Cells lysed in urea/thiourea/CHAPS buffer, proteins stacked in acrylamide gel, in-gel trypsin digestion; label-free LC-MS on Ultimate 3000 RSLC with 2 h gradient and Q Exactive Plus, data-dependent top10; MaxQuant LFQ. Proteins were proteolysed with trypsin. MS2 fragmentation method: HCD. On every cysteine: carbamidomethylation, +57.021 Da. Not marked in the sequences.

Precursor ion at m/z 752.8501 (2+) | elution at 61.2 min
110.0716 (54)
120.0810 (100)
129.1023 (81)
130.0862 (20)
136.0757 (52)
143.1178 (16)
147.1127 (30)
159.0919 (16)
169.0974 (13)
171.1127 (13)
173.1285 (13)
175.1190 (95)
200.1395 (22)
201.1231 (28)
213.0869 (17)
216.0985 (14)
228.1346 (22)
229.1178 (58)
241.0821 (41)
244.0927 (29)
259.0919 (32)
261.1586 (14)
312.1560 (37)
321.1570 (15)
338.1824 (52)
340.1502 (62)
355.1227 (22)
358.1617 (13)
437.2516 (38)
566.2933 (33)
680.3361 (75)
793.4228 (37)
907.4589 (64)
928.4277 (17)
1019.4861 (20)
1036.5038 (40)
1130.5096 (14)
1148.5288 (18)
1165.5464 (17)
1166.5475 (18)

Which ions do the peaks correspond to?
175.1190 y1 +R; 338.1824 y2 +Y; 437.2516 y3 +V; 566.2933 y4 +E; 680.3361 y5 +N; 793.4228 y6 +L; 907.4589 y7 +N; 1036.5038 y8 +E; 1165.5464 y9 +E; 241.0821 b2 +(pyro)-QE; 340.1502 b3 +V; 321.1570 y2-NH3; 1019.4861 y8-NH3; 1148.5288 y9-NH3; 213.0869 a2; 312.1560 a3; 200.1395 int. NL-CO; 201.1231 int. EV-CO; 216.0985 int. EN-CO; 228.1346 int. NL; 229.1178 int. EV; 244.0927 int. EN; 259.0919 int. EE; 358.1617 int. EVE; 136.0757 immonium Y; 1166.5475 y9 isotope

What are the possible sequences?
(pyro)-QEVEENLNEVYR
Certainty: high, 99%
Runners-up: n/a

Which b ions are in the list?
b2 and b3.

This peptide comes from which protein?
Integrin beta-4 (ITGB4, P16144), residues 845 to 856.

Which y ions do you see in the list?
y1, y2, y3, y4, y5, y6, y7, y8 and y9.